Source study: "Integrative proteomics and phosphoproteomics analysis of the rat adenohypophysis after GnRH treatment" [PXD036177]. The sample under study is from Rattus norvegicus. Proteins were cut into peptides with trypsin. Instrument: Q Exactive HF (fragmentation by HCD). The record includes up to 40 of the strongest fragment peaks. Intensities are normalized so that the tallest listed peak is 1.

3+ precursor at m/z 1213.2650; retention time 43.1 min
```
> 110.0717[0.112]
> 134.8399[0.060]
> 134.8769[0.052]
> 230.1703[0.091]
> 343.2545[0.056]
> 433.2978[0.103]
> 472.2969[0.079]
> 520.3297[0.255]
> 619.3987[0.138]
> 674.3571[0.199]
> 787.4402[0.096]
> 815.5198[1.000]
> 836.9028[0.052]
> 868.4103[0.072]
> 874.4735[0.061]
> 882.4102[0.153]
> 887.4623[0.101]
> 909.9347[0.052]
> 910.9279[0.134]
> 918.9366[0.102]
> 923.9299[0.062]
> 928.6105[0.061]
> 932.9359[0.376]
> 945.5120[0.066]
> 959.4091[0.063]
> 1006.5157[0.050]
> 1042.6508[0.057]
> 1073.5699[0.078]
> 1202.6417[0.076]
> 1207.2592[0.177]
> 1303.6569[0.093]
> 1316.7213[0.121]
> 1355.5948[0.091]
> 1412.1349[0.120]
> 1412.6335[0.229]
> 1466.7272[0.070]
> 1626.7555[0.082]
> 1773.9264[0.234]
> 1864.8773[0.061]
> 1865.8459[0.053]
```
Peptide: [+229.1629]-LESDISAQTEYC[+57.0215]HTPC[+57.0215]TVNC[+57.0215]NIPVVSGK[+229.1629] 99%
Modified residues: a TMT 6/10/11-plex tag on the N-terminus, carbamidomethylation on C12, carbamidomethylation on C16, carbamidomethylation on C20 and a TMT 6/10/11-plex tag on K28; Molecular formula: C148[13C]8H251N39[15N]2O52S3; Precursor error: +2.8 ppm; Share of listed intensity explained: 86%; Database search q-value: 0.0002; Protein match: Fibrinogen beta chain (Fgb, P14480); Taxon: Rattus norvegicus; Measured neutral mass: 3636.773 Da
Fragment ions: imm H at 110.0717, cleaved tag at 230.1703, b1 at 343.2545, y2 at 433.2978, b2 at 472.2969, y3 at 520.3297, y4 at 619.3987, b4 at 674.3571, b5 at 787.4402, y6 at 815.5198, b6 at 874.4735, b13++ at 882.4102, y14++ at 887.4623, b14-H2O++ at 923.9299, y7 at 928.6105, b14++ at 932.9359, b7 at 945.5120, y16++ at 1006.5157, y8 at 1042.6508, b8 at 1073.5699, prec-H2O+++ at 1207.2592, b10 at 1303.6569, y10 at 1316.7213, b21++ at 1355.5948, b22++ at 1412.1349, b22++ M+1 at 1412.6335, b11 at 1466.7272, b12 at 1626.7555, y14 at 1773.9264, b14 at 1864.8773